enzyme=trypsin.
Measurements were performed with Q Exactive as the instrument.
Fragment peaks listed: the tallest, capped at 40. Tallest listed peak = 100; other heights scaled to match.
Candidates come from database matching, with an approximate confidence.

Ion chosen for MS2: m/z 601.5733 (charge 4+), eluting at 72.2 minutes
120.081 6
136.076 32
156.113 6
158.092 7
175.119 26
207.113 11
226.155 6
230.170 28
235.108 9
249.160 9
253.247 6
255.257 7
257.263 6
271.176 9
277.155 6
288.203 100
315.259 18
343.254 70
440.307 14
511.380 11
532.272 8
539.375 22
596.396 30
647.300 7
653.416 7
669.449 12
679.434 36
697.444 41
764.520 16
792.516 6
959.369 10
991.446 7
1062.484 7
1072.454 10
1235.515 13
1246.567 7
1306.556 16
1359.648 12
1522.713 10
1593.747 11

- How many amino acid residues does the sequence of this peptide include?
  The peptide is 19 residues long.

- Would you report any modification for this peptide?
  Yes, namely a TMT 6/10/11-plex tag on the N-terminus.

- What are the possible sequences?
  (tmt)-LPVGTIAYLVNRDDDEDLR
How sure: 99%

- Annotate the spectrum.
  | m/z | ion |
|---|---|
| 288.20 | y2 |
| 343.25 | b1 |
| 697.44 | b5 |
| 679.43 | b5-H2O |
| 136.08 | imm(Y) |
| 596.40 | b4 |
| 230.17 | intact tag |
| 175.12 | y1 |
| 539.38 | b3 |
| 315.26 | a1 |
| 440.31 | b2 |
| 669.45 | a5 |
| 1359.65 | y11 |
| 1593.75 | y13 |
| 207.11 | internal AY-CO |
| 511.38 | a3 |
| 1522.71 | y12 |
| 235.11 | internal AY |
| 249.16 | internal YL-CO |
| 271.18 | y2-NH3 |
| 532.27 | y4 |
| 1246.57 | y10 |
| 647.30 | y5 |
| 158.09 | y1-NH3 |
| 277.16 | internal YL |
| 792.52 | b6-H2O |